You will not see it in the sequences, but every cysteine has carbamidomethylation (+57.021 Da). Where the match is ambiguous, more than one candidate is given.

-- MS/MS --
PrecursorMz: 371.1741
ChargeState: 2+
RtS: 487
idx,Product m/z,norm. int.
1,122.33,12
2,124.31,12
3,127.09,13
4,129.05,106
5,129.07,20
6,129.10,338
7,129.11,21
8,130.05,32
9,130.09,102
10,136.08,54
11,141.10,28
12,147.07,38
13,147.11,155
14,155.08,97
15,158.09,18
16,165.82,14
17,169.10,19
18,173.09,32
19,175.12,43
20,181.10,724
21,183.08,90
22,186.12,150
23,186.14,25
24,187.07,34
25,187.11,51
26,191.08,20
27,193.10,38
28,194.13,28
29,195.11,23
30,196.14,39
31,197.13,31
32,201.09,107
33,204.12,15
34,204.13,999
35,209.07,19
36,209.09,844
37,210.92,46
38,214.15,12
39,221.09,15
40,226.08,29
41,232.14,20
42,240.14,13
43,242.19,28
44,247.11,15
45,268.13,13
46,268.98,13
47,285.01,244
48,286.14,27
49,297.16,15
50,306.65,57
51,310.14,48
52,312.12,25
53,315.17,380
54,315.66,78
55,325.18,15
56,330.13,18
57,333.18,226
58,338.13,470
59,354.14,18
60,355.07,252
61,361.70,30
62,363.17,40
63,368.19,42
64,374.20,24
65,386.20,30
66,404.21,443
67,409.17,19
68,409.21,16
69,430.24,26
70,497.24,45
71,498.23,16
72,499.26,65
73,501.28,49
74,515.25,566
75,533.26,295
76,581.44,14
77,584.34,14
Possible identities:
* [Gln->pyro-Glu]-QPEAEGK (99%)
Theoretical neutral mass: 740.3341 Da | Error: -0.6 ppm | Bonds covered: 6 of 6 | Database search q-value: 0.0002 | Measured neutral mass: 740.334 Da
Annotated peaks: 129.10 y1-H2O | 130.09 y1-NH3 | 147.11 y1 | 173.09 internal EA-CO | 181.10 a2 | 183.08 internal EA-H2O | 186.12 y2-H2O | 187.07 internal EG | 187.11 y2-NH3 | 191.08 b2-H2O | 201.09 internal EA | 204.13 y2 | 209.09 b2 | 306.65 y6-H2O++ | 310.14 a3 | 312.12 internal EAE-H2O | 315.17 y3-H2O | 315.66 y6++ | 330.13 internal EAE | 333.18 y3 | 338.13 b3 | 386.20 y4-H2O | 404.21 y4 | 409.17 b4 | 515.25 y5-H2O | 533.26 y5

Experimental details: The sample was prepared from Arabidopsis thaliana. Recorded for this sample: strain: Col-0; genotype: wild type; material: thylakoid stroma lamellae fraction. The proteins underwent trypsin digestion. Precursors were fragmented using HCD; instrument: Q Exactive.